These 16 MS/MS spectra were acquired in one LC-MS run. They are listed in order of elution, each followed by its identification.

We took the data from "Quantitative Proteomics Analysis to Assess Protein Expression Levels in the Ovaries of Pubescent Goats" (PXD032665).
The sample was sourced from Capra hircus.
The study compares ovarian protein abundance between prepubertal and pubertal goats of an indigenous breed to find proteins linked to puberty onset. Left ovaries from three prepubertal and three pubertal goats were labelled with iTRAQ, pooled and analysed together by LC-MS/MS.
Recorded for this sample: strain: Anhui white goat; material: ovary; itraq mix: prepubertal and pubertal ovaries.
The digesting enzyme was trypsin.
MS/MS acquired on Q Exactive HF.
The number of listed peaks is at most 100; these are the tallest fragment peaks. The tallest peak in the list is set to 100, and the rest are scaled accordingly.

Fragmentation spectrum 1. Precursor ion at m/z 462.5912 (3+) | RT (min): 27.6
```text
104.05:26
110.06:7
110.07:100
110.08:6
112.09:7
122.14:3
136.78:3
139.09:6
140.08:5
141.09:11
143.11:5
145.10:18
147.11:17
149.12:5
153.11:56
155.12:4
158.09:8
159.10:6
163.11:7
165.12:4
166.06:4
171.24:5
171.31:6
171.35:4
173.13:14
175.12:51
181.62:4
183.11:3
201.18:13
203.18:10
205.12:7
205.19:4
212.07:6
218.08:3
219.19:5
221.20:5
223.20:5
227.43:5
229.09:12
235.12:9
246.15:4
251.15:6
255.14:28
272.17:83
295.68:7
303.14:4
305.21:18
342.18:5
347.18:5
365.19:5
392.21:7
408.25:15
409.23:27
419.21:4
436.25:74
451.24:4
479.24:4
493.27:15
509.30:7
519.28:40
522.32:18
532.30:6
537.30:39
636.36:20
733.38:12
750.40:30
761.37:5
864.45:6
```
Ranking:
- [iTRAQ8plex]-MTVNNLHPR - near certain
Peak identities:
104.05: M immonium
110.07: H immonium
112.09: R-NH3 immonium
158.09: y1-NH3
175.12: y1
205.12: y3++
229.09: internal NN
235.12: internal HP
251.15: internal LH
255.14: y2-NH3
272.17: y2
342.18: internal NNL
365.19: internal NLH
392.21: y3-NH3
408.25: a1
409.23: y3
436.25: b1
509.30: a2
519.28: b2-H2O
522.32: y4
537.30: b2
636.36: b3
733.38: b4-NH3
750.40: b4
864.45: b5

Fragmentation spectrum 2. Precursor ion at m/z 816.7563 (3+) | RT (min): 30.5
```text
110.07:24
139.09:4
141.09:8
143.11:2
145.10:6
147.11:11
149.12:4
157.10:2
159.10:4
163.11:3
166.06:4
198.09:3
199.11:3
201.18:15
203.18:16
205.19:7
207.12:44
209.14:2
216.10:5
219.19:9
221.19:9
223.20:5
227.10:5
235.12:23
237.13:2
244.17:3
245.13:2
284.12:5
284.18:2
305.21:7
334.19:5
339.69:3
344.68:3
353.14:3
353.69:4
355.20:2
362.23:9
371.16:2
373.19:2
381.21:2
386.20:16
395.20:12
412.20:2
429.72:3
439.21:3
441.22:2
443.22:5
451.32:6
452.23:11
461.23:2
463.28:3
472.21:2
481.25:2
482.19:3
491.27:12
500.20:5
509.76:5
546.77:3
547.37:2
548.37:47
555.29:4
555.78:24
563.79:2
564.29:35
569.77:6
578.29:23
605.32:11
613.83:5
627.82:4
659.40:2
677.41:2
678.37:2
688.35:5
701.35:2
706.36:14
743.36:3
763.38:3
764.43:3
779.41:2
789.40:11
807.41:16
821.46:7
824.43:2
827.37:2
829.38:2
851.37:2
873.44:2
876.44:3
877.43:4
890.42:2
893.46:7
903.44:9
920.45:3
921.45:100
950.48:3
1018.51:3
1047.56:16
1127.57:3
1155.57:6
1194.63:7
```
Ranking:
- [iTRAQ8plex]-GEGGTTNPHVFPEGSEPK[iTRAQ8plex] - near certain
Peak identities:
110.07: H immonium
198.09: internal TN-H2O
199.11: internal PE-CO
207.12: internal PH-CO
209.14: internal HV-CO
216.10: internal TN
227.10: internal PE
235.12: internal PH
237.13: internal HV
245.13: internal FP
284.12: internal PEG
334.19: internal PHV
362.23: b1
371.16: internal PEGS
451.32: y1
463.28: a2
481.25: internal PHVF
491.27: b2
548.37: y2
569.77: b9-NH3++
578.29: b9++
605.32: b4
627.82: b10++
659.40: y3-H2O
677.41: y3
678.37: a5
688.35: b5-H2O
701.35: b11++
706.36: b5
764.43: y4
779.41: a6
789.40: b6-H2O
807.41: b6
821.46: y5
877.43: b15-H2O++
893.46: a7
903.44: b7-H2O
921.45: b7
1018.51: b8
1047.56: y7
1127.57: a9
1155.57: b9
1194.63: y8

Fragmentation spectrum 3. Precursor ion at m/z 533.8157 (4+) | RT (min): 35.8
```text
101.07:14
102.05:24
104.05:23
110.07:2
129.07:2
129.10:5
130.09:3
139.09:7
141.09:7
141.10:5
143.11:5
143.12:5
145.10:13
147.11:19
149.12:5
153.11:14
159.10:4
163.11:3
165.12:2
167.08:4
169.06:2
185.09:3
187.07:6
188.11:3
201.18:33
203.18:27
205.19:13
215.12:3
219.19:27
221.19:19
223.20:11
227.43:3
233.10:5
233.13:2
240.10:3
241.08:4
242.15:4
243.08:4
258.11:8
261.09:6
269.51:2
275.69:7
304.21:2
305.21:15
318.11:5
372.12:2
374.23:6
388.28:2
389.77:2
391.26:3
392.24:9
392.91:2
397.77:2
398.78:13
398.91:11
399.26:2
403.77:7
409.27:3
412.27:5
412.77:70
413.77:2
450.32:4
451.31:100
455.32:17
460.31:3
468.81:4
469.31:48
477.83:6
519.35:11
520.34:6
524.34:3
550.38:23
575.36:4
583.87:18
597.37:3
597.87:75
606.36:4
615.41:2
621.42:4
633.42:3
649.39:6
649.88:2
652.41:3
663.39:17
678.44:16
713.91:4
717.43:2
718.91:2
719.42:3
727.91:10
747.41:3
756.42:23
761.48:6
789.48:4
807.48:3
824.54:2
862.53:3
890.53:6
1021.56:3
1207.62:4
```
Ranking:
- [iTRAQ8plex]-SK[iTRAQ8plex]LQEMEGAVK[iTRAQ8plex] - near certain
Peak identities:
101.07: Q immonium
102.05: E immonium
104.05: M immonium
129.07: internal GA
169.06: internal EG-H2O
187.07: internal EG
242.15: internal LQ
275.69: y2++
305.21: whole tag
318.11: internal MEG
392.24: b1
403.77: b2-H2O++
412.77: b2++
451.31: y1
460.31: b3-H2O++
469.31: b3++
524.34: b4-H2O++
550.38: y2
597.87: b5++
621.42: y3
663.39: b6++
678.44: y4
718.91: b7-H2O++
727.91: b7++
747.41: b8-H2O++
756.42: b8++
789.48: y5-H2O
807.48: y5
824.54: b2

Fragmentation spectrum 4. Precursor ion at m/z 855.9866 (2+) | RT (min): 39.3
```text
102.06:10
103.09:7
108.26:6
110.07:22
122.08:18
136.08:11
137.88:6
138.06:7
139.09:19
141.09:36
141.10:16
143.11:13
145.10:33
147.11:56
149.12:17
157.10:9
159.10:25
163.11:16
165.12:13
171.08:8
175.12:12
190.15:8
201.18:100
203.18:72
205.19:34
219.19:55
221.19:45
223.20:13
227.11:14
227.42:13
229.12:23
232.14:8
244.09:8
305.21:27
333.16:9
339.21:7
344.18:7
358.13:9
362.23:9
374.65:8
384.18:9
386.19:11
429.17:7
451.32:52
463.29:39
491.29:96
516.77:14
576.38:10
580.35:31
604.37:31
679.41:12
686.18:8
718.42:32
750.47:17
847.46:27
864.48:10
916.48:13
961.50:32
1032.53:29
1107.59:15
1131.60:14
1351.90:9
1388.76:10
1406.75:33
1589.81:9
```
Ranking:
- [iTRAQ8plex]-WLNENAVEK[iTRAQ8plex] - near certain
Peak identities:
102.06: E immonium
305.21: whole tag
358.13: internal NEN
429.17: internal NENA
451.32: y1
463.29: a1
491.29: b1
576.38: a2
580.35: y2
604.37: b2
718.42: b3
750.47: y4
847.46: b4
961.50: b5
1032.53: b6
1107.59: y7
1131.60: b7

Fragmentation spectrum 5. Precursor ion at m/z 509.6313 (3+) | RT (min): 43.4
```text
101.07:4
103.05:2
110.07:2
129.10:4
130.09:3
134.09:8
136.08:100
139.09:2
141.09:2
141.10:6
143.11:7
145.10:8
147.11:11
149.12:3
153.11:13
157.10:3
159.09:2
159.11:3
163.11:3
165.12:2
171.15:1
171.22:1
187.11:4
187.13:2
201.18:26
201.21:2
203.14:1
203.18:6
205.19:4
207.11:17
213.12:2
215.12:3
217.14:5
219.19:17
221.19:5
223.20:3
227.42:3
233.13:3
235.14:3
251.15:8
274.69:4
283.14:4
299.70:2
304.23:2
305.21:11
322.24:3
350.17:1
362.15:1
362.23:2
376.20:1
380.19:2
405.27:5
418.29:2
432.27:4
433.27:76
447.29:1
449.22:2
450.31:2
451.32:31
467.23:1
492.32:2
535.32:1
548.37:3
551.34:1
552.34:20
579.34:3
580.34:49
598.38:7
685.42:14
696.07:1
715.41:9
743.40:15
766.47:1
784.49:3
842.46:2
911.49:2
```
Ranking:
- [iTRAQ8plex]-QFYVSFK[iTRAQ8plex] - near certain
Peak identities:
101.07: Q immonium
136.08: Y immonium
159.11: internal VS-CO
187.11: internal VS
299.70: y2++
305.21: whole tag
350.17: internal YVS
405.27: a1
433.27: b1
451.32: y1
552.34: a2
580.34: b2
598.38: y2
685.42: y3
715.41: a3
743.40: b3
766.47: y4-H2O
784.49: y4
842.46: b4
911.49: b5-H2O

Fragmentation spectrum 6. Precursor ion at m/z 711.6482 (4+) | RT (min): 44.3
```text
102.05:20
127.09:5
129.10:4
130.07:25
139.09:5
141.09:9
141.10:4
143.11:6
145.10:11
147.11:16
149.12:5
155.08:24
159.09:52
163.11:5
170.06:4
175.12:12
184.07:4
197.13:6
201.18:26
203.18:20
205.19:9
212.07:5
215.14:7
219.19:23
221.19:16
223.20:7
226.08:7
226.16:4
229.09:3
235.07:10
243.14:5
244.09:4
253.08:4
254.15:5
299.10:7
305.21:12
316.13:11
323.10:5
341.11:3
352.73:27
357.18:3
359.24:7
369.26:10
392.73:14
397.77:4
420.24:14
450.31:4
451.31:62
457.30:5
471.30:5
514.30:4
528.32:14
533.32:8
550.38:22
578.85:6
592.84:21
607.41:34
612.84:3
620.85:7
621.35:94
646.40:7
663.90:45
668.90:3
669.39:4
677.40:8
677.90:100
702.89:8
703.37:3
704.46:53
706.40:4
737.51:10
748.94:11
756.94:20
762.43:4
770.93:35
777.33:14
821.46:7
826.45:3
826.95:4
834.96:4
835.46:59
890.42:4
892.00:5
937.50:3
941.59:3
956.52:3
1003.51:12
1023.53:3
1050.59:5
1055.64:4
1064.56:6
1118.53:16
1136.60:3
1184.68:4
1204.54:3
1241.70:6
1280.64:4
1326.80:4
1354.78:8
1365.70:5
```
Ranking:
- [iTRAQ8plex]-K[iTRAQ8plex]GFNEGLWEIENNPGVK[iTRAQ8plex] - near certain
Peak identities:
102.05: E immonium
127.09: internal PG-CO
155.08: internal PG
159.09: W immonium
226.08: internal NE-H2O
229.09: internal NN
244.09: internal NE
254.15: internal PGV
305.21: whole tag
316.13: internal WE
352.73: y4++
369.26: b1++
397.77: b2++
451.31: y1
471.30: b3++
528.32: b4++
550.38: y2
592.84: b5++
607.41: y3
612.84: b6-NH3++
621.35: b6++
668.90: b7-H2O++
669.39: b7-NH3++
677.90: b7++
704.46: y4
737.51: b1
770.93: b8++
826.45: b9-H2O++
826.95: b9-NH3++
835.46: b9++
892.00: b10++
941.59: b3
956.52: b11++
1055.64: b4
1184.68: b5
1241.70: b6
1326.80: a7
1354.78: b7

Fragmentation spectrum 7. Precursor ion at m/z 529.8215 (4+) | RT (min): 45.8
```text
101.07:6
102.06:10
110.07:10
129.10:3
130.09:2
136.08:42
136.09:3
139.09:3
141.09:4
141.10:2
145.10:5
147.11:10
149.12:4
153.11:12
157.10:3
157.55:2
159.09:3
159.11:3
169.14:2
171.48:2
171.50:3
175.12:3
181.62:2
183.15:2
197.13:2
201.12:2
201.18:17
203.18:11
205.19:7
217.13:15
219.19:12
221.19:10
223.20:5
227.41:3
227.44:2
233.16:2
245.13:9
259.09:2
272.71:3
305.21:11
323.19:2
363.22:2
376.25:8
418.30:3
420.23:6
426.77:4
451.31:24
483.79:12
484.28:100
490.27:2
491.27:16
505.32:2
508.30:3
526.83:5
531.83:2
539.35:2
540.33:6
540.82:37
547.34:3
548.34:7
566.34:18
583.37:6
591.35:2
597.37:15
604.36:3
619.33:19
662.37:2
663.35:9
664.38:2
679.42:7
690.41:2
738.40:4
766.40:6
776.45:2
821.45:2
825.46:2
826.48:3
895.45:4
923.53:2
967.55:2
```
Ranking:
- [iTRAQ8plex]-DK[iTRAQ8plex]DIIPFIDK[iTRAQ8plex] - near certain
Peak identities:
305.21: whole tag
420.23: b1
426.77: b2++
451.31: y1
484.28: b3++
531.83: b4-H2O++
540.82: b4++
548.34: y2-H2O
566.34: y2
597.37: b5++
679.42: y3
826.48: y4
923.53: y5
967.55: b3

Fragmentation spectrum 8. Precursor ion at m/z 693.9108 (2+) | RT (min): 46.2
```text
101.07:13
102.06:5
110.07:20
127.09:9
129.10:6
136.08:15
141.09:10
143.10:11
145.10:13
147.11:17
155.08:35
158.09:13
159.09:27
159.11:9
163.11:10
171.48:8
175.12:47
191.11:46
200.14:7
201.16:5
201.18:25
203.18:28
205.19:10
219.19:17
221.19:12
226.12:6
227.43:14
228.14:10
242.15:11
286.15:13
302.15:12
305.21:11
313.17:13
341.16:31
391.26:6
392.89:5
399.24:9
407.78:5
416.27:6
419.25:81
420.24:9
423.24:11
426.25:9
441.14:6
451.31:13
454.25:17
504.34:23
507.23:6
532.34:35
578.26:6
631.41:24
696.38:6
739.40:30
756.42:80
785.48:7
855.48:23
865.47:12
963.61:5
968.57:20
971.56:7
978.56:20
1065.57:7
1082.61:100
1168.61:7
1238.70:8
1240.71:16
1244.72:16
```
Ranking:
- [iTRAQ8plex]-NIVPGWLQR - near certain
Peak identities:
101.07: Q immonium
158.09: y1-NH3
159.09: W immonium
175.12: y1
286.15: y2-NH3
305.21: whole tag
341.16: internal PGW
391.26: a1
399.24: y3-NH3
416.27: y3
419.25: b1
454.25: internal PGWL
504.34: a2
532.34: b2
631.41: b3
739.40: y6-NH3
756.42: y6
785.48: b5
855.48: y7
968.57: y8
971.56: b6

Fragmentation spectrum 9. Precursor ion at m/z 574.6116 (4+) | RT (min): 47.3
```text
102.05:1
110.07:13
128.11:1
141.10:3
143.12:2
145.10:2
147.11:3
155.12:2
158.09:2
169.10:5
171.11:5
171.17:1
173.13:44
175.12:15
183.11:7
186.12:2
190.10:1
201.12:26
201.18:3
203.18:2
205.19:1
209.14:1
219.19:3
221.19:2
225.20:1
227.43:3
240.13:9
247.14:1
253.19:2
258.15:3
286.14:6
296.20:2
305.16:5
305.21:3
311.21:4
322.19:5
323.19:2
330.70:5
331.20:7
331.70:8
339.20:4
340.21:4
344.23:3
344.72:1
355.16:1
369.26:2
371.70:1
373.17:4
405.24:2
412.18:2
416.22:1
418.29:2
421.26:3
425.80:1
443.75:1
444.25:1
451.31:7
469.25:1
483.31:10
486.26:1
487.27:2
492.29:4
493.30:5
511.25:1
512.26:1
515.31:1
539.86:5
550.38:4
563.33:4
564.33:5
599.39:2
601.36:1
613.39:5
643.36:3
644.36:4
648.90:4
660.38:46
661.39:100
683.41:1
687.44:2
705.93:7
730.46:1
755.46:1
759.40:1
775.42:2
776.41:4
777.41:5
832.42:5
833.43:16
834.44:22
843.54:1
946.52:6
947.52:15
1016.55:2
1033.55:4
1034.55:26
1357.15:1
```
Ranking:
- [iTRAQ8plex]-K[iTRAQ8plex]LDLFANVVHVK[iTRAQ8plex] - very likely
Peak identities:
110.07: H immonium
305.21: whole tag
344.23: y3++
369.26: b1++
425.80: b2++
451.31: y1
483.31: b3++
539.86: b4++
550.38: y2
613.39: b5++
648.90: b6++
687.44: y3
705.93: b7++
755.46: b8++

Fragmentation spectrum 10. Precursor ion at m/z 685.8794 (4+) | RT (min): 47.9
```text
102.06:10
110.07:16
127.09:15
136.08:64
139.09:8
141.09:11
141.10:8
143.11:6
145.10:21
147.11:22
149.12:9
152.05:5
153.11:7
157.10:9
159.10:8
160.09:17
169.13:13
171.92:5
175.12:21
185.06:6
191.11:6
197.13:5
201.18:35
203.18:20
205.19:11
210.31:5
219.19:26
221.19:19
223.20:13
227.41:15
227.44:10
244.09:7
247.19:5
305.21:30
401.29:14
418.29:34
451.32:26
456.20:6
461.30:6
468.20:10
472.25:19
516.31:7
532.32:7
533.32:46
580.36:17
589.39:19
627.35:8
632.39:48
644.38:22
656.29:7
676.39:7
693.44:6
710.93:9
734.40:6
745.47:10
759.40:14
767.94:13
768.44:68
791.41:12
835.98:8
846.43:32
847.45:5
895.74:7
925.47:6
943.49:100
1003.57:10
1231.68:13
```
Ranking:
- [iTRAQ8plex]-IDVIK[iTRAQ8plex]QDDYVPSDQDLLR - near certain
Peak identities:
136.08: Y immonium
169.13: internal VP-CO
175.12: y1
197.13: internal VP
244.09: internal QD
305.21: whole tag
401.29: y3
418.29: b1
472.25: y8++
516.31: y4
533.32: b2
589.39: b5++
627.35: y5-NH3
632.39: b3
644.38: y5
676.39: internal K[iTRAQ8plex]QD
710.93: b7++
745.47: b4
759.40: y6
768.44: b8++
791.41: internal K[iTRAQ8plex]QDD
846.43: y7
925.47: y8-H2O
943.49: y8

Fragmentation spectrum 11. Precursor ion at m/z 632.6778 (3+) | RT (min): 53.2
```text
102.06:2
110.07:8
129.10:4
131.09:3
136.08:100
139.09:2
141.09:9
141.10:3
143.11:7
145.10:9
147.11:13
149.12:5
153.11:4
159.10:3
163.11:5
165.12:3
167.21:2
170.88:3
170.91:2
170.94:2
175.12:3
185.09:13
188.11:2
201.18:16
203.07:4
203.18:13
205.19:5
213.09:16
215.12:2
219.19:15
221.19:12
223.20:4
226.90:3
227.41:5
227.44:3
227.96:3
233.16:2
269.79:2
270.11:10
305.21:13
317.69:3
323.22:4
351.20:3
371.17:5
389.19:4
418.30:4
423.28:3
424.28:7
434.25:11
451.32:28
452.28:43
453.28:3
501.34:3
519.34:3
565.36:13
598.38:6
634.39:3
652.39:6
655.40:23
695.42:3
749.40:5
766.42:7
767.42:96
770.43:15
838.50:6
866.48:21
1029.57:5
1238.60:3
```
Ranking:
- [iTRAQ8plex]-FLSDVYPDGFK[iTRAQ8plex] - near certain
Peak identities:
136.08: Y immonium
185.09: internal PD-CO
203.07: internal SD
213.09: internal PD
270.11: internal PDG
305.21: whole tag
424.28: a1
434.25: y5++
451.32: y1
452.28: b1
565.36: b2
598.38: y2
634.39: b3-H2O
652.39: b3
655.40: y3
749.40: b4-H2O
767.42: b4
770.43: y4
838.50: a5
866.48: b5

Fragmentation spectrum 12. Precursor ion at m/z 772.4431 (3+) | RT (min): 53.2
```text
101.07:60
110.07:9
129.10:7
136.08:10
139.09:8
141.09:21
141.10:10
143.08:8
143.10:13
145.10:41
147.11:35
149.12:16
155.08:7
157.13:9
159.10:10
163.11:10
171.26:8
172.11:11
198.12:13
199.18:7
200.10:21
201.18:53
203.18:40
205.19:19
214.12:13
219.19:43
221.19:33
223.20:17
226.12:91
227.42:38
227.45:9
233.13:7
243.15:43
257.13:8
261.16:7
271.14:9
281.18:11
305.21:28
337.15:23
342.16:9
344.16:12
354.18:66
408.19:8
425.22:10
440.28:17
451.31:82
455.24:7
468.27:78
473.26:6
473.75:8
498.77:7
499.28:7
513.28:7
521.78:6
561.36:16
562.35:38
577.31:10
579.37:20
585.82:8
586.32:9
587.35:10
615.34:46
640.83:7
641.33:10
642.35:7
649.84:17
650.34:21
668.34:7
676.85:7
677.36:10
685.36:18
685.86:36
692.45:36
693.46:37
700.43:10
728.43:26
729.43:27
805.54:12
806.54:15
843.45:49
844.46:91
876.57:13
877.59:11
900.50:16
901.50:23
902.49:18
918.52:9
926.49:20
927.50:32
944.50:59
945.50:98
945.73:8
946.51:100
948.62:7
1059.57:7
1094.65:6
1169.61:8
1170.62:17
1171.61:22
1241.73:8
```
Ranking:
- [iTRAQ8plex]-YFLDTPQQAAAILQK[iTRAQ8plex] - near certain
Peak identities:
101.07: Q immonium
136.08: Y immonium
271.14: internal QAA
440.28: a1
451.31: y1
468.27: b1
561.36: y2-H2O
562.35: y2-NH3
579.37: y2
587.35: a2
615.34: b2
692.45: y3
700.43: a3
728.43: b3
805.54: y4
843.45: b4
876.57: y5
926.49: b5-H2O
944.50: b5
1169.61: b7

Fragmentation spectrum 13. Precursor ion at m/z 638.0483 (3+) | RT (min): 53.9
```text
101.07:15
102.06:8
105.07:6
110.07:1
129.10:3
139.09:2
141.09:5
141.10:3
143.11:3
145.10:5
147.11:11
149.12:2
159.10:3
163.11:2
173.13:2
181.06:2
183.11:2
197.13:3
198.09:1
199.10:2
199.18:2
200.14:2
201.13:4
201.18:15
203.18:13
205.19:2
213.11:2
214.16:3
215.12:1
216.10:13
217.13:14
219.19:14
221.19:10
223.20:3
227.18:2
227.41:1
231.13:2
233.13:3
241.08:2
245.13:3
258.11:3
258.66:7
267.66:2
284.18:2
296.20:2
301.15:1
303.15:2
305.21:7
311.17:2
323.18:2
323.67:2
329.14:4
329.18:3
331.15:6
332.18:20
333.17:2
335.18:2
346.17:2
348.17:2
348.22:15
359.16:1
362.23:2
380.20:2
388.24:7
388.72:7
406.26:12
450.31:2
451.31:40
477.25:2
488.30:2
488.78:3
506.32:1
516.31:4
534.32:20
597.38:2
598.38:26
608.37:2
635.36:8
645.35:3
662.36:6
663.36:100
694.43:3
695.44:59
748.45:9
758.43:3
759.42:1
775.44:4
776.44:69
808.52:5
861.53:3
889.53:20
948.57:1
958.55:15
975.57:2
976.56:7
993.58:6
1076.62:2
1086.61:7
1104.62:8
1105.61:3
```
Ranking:
- [iTRAQ8plex]-TQELLSQLPFK[iTRAQ8plex] - near certain
Peak identities:
101.07: Q immonium
102.06: E immonium
198.09: internal SQ-H2O
199.18: internal LL-CO
216.10: internal SQ
217.13: internal PF-CO
227.18: internal LL
245.13: internal PF
258.11: internal QE
305.21: whole tag
348.22: y3++
406.26: b1
451.31: y1
506.32: a2
516.31: b2-H2O
534.32: b2
598.38: y2
635.36: a3
645.35: b3-H2O
663.36: b3
695.44: y3
748.45: a4
758.43: b4-H2O
776.44: b4
808.52: y4
861.53: a5
889.53: b5
958.55: b6-H2O
976.56: b6
1076.62: a7
1086.61: b7-H2O
1104.62: b7

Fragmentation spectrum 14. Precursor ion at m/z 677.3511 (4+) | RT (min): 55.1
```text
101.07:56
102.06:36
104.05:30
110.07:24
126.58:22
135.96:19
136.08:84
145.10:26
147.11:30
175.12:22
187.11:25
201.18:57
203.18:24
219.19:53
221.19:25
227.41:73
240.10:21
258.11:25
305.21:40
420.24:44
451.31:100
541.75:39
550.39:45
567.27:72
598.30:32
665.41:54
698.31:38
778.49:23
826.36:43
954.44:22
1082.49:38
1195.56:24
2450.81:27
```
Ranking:
- [iTRAQ8plex]-DM[Oxidation]MQQQLAEYQELLDVK[iTRAQ8plex] - very likely
Peak identities:
101.07: Q immonium
102.06: E immonium
104.05: M immonium
136.08: Y immonium
240.10: internal QE-H2O
258.11: internal QE
420.24: b1
451.31: y1
550.39: y2
567.27: b2
665.41: y3
698.31: b3
778.49: y4
826.36: b4
954.44: b5
1082.49: b6
1195.56: b7

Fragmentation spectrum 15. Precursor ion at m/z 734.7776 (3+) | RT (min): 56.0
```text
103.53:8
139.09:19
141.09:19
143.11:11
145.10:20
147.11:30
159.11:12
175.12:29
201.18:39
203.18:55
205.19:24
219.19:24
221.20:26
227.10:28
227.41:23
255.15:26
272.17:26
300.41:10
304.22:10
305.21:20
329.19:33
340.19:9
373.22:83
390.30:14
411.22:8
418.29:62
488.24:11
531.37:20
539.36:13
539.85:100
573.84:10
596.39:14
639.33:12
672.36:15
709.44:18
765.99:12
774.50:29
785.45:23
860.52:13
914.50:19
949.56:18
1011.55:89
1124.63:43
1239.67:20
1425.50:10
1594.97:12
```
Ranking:
- [iTRAQ8plex]-LLK[iTRAQ8plex]DLPELALDTPR - near certain
Peak identities:
175.12: y1
227.10: internal PE
255.15: y2-NH3
272.17: y2
373.22: y3
390.30: a1
411.22: internal PELA
418.29: b1
488.24: y4
531.37: b2
539.85: b4++
596.39: b5++
639.33: internal PELALD
672.36: y6
709.44: b7++
765.99: b8++
774.50: internal LK[iTRAQ8plex]DL
785.45: y7
914.50: y8
1011.55: y9
1124.63: y10
1239.67: y11

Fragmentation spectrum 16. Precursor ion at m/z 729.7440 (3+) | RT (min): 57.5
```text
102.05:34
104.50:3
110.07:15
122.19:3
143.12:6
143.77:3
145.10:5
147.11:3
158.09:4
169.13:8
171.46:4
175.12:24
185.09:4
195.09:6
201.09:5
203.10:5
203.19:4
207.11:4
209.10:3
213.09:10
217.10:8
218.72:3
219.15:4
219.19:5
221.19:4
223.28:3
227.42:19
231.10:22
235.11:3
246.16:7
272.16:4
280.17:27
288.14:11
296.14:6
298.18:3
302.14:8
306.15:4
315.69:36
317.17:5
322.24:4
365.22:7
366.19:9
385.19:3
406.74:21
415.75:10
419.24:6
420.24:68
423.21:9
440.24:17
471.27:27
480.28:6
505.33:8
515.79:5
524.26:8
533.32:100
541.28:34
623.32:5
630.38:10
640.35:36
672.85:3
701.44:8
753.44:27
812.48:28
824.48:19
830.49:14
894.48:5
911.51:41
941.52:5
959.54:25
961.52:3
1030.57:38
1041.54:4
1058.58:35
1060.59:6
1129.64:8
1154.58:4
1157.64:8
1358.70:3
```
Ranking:
- [iTRAQ8plex]-DLPVTEAVFSALVTGHAR - very likely
Peak identities:
102.05: E immonium
110.07: H immonium
158.09: y1-NH3
175.12: y1
195.09: internal GH
201.09: internal EA
203.10: internal TE-CO
207.11: internal FS-CO
209.10: internal HA
213.09: internal TE-H2O
217.10: internal FS-H2O
231.10: internal TE
235.11: internal FS
246.16: y2
272.16: internal SAL
280.17: internal PVT-H2O
296.14: internal TGH
298.18: internal PVT
302.14: internal TEA
366.19: y3-NH3
420.24: b1
423.21: y4-NH3
440.24: y4
505.33: a2
524.26: y5-NH3
533.32: b2
541.28: y5
623.32: y6-NH3
630.38: b3
640.35: y6
753.44: y7
812.48: b5-H2O
824.48: y8
830.49: b5
894.48: y9-NH3
911.51: y9
941.52: b6-H2O
959.54: b6
1030.57: b7
1041.54: y10-NH3
1058.58: y10
1129.64: b8
1157.64: y11